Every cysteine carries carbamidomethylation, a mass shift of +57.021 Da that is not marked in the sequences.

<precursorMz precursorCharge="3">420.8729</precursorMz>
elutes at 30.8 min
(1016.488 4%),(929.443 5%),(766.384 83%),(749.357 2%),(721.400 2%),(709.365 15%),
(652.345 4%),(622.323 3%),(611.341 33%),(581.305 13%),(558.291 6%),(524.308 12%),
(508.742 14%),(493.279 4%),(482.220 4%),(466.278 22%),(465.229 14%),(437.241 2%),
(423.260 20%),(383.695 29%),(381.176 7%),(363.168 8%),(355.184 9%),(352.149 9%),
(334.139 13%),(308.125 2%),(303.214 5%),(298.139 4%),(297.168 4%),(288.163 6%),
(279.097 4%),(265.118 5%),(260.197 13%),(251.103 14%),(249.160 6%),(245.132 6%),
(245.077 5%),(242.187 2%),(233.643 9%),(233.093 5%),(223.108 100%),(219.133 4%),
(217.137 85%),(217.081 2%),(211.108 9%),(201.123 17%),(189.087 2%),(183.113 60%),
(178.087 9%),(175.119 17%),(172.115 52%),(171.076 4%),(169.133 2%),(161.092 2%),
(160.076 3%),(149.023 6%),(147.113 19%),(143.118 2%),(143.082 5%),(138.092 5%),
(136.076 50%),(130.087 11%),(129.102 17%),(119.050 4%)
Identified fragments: 136.08 (Imm-Y), 175.12 (y1), 183.11 (int. IS-H2O), 201.12 (int. IS), 217.14 (a2), 223.11 (int. SY-CO), 233.09 (int. SY-H2O), 233.64 (y3²⁺), 245.13 (b2), 251.10 (int. SY), 279.10 (int. DY), 303.21 (y2), 308.13 (int. SYG), 355.18 (y6²⁺), 383.70 (y7²⁺), 465.23 (y8²⁺), 466.28 (y3), 508.74 (y9²⁺), 581.31 (y4), 652.35 (y5), 709.37 (y6), 749.36 (y7-NH3), 766.38 (y7), 929.44 (y8), 1016.49 (y9)
Sequence: MISYGGADYKR
Certainty: firm, 99%
Next best: n/a
Theoretical neutral mass: 1259.5969 Da | Error: +0.0 ppm | Matched intensity: 64% | From protein: Programmed cell death 1 ligand 1 (CD274, Q9NZQ7) | Taxon: Homo sapiens | Residues the ladder does not order: M1-I2

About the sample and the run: Organism: Homo sapiens. Fragmentation method: HCD.